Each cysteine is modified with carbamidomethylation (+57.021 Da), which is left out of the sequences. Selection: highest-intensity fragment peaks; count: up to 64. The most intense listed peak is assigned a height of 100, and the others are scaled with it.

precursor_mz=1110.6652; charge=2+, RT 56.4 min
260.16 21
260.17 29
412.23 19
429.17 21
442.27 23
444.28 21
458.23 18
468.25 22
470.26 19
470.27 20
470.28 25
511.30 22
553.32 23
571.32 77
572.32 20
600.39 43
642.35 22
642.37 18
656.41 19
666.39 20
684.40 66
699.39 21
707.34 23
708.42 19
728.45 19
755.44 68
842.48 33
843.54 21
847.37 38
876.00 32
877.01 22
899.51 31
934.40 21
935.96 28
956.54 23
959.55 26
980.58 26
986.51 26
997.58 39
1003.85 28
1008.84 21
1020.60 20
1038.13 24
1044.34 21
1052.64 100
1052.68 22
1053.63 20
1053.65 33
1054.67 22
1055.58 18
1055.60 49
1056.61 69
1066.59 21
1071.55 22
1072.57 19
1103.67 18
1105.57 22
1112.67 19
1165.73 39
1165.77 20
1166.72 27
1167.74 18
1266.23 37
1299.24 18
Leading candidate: LLSGVTIASGGVLPNIQQVLLK (confidence 99%)
Modifications: none
Theoretical neutral mass: 2219.3253 Da
Intensity explained: 44%
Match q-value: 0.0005
Fragment ions: 260.17 (y2); 442.27 (a5); 470.28 (b5); 553.32 (b6-H2O); 571.32 (b6); 572.32 (b6 M+1); 600.39 (y5); 656.41 (a7); 666.39 (b7-H2O); 684.40 (b7); 728.45 (y6); 755.44 (b8); 842.48 (b9); 843.54 (b9 M+1); 876.00 (y17++); 899.51 (b10); 956.54 (b11); 997.58 (y20++); 1052.64 (y9); 1055.60 (b12); 1165.73 (y10)

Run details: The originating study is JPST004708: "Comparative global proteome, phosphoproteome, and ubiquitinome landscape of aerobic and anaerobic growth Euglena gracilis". Organism: Euglena gracilis. Peptides were produced with trypsin as the protease. Fragment m/z values are accurate only to about 0.5.